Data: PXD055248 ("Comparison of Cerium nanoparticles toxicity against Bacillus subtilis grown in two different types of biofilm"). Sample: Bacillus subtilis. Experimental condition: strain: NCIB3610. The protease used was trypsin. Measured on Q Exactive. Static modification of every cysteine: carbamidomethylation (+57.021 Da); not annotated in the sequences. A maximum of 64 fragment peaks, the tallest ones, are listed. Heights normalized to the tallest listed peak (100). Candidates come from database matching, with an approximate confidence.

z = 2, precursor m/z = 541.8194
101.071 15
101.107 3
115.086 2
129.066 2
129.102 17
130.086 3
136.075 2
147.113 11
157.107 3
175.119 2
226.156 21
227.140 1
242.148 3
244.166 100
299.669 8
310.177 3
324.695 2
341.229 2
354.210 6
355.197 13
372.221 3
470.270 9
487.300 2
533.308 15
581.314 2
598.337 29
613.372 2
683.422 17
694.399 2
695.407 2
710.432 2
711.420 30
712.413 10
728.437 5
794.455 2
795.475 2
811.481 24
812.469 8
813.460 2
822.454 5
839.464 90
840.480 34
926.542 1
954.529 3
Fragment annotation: 244.17: y2; 839.46: b7; 711.42: b6; 598.34: b5; 811.48: a7; 226.16: y2-H2O; 683.42: a6; 129.10: y1-H2O; 101.07: imm. Q; 533.31: prec-NH3²⁺; 355.20: y3-NH3; 147.11: y1; 470.27: b4; 299.67: b5²⁺; 822.45: b7-NH3; 130.09: y1-NH3; 242.15: int(QI); 372.22: y3; 101.11: imm. K; 813.46: y7; 694.40: b6-NH3; 581.31: b5-NH3; 613.37: y5; 341.23: b3; 926.54: y8; 227.14: y2-NH3
ID: RLAEQIQPK
Confidence: almost certain
Other candidates: -
Modifications: none; Chemical formula: C47H83N15O14; Calculated monoisotopic mass: 1081.6244 Da; Mass error: -0.1 ppm; Intensity explained: 82%; Organism: Bacillus subtilis; Precursor neutral mass: 1081.624 Da